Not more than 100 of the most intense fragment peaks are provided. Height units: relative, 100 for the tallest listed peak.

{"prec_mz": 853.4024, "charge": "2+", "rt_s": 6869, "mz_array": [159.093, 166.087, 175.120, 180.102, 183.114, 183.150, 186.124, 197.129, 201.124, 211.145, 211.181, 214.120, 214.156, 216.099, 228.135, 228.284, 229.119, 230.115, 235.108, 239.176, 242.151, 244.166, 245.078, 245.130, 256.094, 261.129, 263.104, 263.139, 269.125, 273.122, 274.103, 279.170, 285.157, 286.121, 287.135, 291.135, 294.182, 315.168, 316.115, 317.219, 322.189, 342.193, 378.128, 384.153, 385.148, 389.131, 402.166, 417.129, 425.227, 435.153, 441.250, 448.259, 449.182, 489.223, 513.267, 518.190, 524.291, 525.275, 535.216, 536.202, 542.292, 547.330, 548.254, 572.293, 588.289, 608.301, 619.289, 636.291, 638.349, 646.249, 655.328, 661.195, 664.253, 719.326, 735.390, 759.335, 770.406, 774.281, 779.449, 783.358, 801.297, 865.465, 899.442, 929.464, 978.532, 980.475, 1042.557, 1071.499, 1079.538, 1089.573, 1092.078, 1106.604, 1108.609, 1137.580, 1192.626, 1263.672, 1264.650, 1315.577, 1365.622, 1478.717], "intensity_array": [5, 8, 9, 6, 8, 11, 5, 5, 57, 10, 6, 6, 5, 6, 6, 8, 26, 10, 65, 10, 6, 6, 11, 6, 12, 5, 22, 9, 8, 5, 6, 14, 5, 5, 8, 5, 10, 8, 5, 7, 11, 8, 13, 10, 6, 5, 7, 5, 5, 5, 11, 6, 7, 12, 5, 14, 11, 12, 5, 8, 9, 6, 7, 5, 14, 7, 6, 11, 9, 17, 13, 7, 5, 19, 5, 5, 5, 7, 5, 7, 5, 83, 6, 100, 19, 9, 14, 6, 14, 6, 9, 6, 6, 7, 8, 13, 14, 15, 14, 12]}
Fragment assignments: 294.182 y2, 441.250 y3, 588.289 y4, 719.326 y5, 929.464 y7, 1042.557 y8, 263.104 b2, 378.128 b3, 435.153 b4, 536.202 b5, 664.253 b6, 524.291 y4-CH4SO, 655.328 y5-CH4SO, 865.465 y7-CH4SO, 513.267 y8-NH3++, 1106.604 y9-CH4SO, 518.190 b5-H2O, 646.249 b6-H2O, 759.335 b7-H2O, 235.108 a2, 256.094 int. DGT-H2O, 269.125 int. GTQ-H2O, 274.103 int. DGT, 287.135 int. GTQ, 402.166 int. DGTQ, 489.223 int. PIMM(ox), 636.291 int. PIMM(ox)F, 783.358 int. PIMM(ox)FF
Candidates, best first:
#1 DFDGTQIPIMM(ox)FFK (0.70)
#2 DFDGTQIPIM(ox)MFFK (0.25)

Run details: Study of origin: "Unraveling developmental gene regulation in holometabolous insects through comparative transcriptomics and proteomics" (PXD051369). Sample from Bombyx mori. Recorded for this sample: material: whole animal; time: pupa, day 3 post-pupation; stage: pupa. The peptides result from digestion with trypsin. Instrument: Orbitrap Exploris 480; fragmentation: HCD.